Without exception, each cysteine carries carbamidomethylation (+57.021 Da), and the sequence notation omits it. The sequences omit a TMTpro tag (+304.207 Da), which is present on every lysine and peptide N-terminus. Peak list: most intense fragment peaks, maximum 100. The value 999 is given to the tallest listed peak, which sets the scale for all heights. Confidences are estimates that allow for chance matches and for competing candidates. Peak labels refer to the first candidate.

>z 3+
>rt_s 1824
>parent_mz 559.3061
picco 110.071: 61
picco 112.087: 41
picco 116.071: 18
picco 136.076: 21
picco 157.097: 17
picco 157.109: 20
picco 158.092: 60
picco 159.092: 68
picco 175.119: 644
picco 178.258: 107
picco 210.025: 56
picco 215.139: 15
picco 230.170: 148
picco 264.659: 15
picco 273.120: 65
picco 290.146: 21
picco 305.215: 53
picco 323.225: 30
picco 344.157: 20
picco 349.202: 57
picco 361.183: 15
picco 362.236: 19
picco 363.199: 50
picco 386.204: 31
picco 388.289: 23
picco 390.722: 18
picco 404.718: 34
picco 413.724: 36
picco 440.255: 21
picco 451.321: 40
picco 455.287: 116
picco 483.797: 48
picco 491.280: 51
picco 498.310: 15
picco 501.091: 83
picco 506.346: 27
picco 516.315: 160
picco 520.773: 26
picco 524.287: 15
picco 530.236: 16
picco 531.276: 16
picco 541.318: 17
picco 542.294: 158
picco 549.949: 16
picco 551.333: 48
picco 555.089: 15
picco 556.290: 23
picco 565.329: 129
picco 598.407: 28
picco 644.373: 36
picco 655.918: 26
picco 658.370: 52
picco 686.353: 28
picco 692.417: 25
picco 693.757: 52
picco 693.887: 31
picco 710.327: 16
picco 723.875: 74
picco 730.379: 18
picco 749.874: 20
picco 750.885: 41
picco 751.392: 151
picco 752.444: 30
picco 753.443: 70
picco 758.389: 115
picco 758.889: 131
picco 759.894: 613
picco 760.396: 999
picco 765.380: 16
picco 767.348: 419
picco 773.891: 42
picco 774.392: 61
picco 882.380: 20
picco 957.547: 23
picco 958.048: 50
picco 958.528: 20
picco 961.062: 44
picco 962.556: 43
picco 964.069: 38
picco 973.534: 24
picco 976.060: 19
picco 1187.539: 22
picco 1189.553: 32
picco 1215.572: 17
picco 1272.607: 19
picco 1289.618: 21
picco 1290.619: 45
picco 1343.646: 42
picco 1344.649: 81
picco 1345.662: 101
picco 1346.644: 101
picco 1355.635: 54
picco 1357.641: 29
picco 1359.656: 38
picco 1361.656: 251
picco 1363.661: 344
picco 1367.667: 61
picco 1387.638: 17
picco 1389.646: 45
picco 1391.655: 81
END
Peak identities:
- 112.087: immonium R-NH3
- 136.076: immonium Y
- 157.109: y1-H2O
- 158.092: y1-NH3
- 159.092: immonium W
- 175.119: y1
- 273.120: y2-NH3
- 290.146: y2
- 305.215: cleaved tag
- 344.157: y3-NH3
- 361.183: y3
- 362.236: b1
- 455.287: b3++
- 483.797: b4++
- 530.236: y4-NH3
- 565.329: b5++
- 658.370: b6++
- 693.887: b7++
- 710.327: y5
- 767.348: y6
- 882.380: y7
Plausible peptides:
- GKDGYWADR	secure, 99%
Mass error: -0.6 ppm; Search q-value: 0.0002; Protein: Macrophage mannose receptor 1 (Mrc1, Q61830); Protein positions: 468-476; Protein's organism: Mus musculus; Neutral mass: 1674.896 Da; Residues the ladder does not order: none

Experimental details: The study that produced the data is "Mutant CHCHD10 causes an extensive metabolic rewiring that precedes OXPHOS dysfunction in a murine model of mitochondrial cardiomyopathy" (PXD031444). The sample comes from Mus musculus. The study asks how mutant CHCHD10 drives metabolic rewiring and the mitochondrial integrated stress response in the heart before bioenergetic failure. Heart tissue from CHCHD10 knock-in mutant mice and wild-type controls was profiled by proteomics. Sample conditions: material: heart. Proteolytic enzyme: trypsin. The mass spectrometer used was Orbitrap Fusion Lumos, with HCD as the fragmentation method.